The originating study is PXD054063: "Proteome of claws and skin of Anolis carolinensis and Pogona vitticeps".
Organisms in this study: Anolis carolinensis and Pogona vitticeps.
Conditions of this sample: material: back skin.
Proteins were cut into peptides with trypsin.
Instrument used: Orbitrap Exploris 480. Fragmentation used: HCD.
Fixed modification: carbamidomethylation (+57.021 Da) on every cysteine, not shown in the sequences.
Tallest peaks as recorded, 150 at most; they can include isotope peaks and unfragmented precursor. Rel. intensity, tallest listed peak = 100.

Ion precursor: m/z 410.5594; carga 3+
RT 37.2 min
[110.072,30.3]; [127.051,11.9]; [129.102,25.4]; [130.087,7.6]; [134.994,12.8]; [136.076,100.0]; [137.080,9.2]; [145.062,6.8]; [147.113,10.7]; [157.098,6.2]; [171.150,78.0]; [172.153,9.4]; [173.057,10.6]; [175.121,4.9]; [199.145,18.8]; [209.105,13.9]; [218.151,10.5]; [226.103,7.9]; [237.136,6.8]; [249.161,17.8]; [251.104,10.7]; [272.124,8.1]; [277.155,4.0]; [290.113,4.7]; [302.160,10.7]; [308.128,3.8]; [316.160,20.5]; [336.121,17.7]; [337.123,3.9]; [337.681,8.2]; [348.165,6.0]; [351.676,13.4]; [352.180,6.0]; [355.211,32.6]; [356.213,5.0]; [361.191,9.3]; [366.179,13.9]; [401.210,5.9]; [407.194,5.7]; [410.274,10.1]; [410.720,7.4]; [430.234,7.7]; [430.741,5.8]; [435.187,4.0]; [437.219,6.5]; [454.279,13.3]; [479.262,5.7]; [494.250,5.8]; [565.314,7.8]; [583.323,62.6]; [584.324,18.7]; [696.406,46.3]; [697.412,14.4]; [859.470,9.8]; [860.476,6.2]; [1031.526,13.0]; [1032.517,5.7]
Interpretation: VVGDYIEVHAK (0.99)
Modifications: none
Molecular formula: C56H88N14O17
Intensity explained: 79%
Bond coverage: 8 of 10
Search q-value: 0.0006
Observed mass: 1228.656 Da
Residues whose order the peaks leave open: G3-D4
Identified fragments:
- 110.07: imm. H
- 129.10: y1-H2O
- 130.09: y1-NH3
- 136.08: imm. Y
- 137.08: imm. Y M+1
- 145.06: int(GD-CO)
- 147.11: y1
- 157.10: int(VG)
- 171.15: a2
- 172.15: a2 M+1
- 173.06: int(GD)
- 199.15: b2
- 209.11: int(HA)
- 218.15: y2
- 237.14: int(VH)
- 249.16: int(YI-CO)
- 272.12: int(VGD)
- 277.16: int(YI)
- 336.12: int(GDY)
- 337.12: int(GDY) M+1
- 355.21: y3
- 356.21: y3 M+1
- 366.18: int(EVH)
- 430.23: y7++
- 435.19: int(VGDY)
- 437.22: int(EVHA)
- 454.28: y4
- 479.26: int(IEVH)
- 565.31: y5-H2O
- 583.32: y5
- 584.32: y5 M+1
- 696.41: y6
- 697.41: y6 M+1
- 859.47: y7
- 860.48: y7 M+1
- 1031.53: y9